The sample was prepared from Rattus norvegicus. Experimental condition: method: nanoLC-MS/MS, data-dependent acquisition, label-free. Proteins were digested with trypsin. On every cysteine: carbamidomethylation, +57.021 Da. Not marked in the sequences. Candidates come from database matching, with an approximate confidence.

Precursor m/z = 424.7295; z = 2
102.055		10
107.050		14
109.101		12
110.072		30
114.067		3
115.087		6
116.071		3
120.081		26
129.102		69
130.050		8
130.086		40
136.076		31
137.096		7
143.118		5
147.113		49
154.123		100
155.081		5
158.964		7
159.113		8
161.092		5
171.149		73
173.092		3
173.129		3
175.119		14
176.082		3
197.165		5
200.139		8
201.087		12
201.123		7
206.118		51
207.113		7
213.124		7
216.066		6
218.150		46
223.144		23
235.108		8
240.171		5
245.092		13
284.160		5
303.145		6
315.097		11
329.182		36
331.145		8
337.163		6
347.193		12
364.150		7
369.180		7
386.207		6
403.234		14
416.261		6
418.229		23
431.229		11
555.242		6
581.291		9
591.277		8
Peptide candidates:
1. GPLYAEAK: confident, 99%
Mods: none; Molecular formula: C39H61N9O12; Monoisotopic mass: 847.4440 Da; Mass error: +0.6 ppm; Cleavages seen: 6 of 7; Measured neutral mass: 847.444 Da; Order taken from the database: G1-P2
Fragment assignments: immonium E 102.06; y1-18 129.10; y1-17 130.09; immonium Y 136.08; y1 147.11; b2 155.08; y2-18 200.14; y2-17 201.12; y2 218.15; a3 240.17; y3-18 329.18; y3 347.19; YAE internal 364.15; a4 403.23; y4 418.23; b4 431.23; y5 581.29